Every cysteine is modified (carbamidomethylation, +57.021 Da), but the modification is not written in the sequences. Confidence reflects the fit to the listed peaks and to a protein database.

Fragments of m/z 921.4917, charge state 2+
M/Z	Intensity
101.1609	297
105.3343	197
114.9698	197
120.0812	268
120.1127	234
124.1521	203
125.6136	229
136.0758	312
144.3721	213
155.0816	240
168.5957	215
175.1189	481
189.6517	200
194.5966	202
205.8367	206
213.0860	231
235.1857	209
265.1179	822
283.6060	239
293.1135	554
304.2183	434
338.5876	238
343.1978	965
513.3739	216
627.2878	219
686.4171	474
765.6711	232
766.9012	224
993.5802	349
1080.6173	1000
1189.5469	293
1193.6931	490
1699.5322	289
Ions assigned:
ion	m/z
y1 +R	175.1189
y6	686.4171
y9 +GHL	993.5802
y10 +S	1080.6173
y11 +L	1193.6931
b2 +EY	293.1135
a2	265.1179
imm(Y)	136.0758
Candidate sequences:
1. EYIDGALSGHLGEVLIR (prob. 0.90)
PTMs: none | Theoretical neutral mass: 1840.9683 Da | Error: +0.3 ppm | Organism: Homo sapiens | Measured neutral mass: 1840.969 Da | Specificity: one end was not made by the enzyme | Order not shown by the fragments: E1-Y2, I3-A6, G9-L11, G12-I16

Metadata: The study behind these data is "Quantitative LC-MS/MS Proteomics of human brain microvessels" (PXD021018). Species: Homo sapiens. Sample details: material: brain microvessels; extract: tryptic peptides (FASP). Proteolytic enzyme: trypsin. The measurements used Q Exactive HF as the mass spectrometer and HCD for fragmentation.